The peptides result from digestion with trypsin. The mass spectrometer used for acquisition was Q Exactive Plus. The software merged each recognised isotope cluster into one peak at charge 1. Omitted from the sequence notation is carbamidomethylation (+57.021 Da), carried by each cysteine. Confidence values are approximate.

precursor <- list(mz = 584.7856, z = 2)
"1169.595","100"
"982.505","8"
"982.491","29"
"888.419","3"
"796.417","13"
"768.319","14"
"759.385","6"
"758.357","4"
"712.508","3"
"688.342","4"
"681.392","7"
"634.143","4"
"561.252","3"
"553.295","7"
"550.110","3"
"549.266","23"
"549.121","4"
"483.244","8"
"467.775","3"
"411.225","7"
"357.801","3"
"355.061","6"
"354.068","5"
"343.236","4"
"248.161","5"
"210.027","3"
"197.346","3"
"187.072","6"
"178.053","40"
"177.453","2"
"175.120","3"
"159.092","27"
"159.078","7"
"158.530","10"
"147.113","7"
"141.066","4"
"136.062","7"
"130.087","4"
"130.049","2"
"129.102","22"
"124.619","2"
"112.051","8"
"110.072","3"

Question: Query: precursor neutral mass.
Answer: 1167.557 Da, where the mass equals 2 times (m/z − 1.00728).

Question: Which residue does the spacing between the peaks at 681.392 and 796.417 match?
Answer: Gap of 115.025 observed, consistent with residue mass 115.027 for aspartate (D).

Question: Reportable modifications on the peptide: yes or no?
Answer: Modifications to report: none.

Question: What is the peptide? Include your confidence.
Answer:
1. ADWDKAAYTK (99%)

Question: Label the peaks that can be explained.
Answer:
129.10	y1-H2O+
130.09	y1-NH3+
147.11	y1+
159.08	a2+
159.09	imm W
187.07	b2+
248.16	y2+
411.23	y3+
483.24	y8-NH3++
549.27	y9++
553.30	y5+
681.39	y6+
758.36	b7+
796.42	y7+
982.51	y8+

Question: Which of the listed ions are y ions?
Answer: y1, y2, y3, y5, y6, y7, y8 and y9.

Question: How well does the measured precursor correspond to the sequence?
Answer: The deviation from the calculated m/z of 584.7853 is +0.5 ppm.

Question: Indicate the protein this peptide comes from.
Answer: Glucose-6-phosphate 1-dehydrogenase (zwf, Q8XCJ6), residues 51 to 60.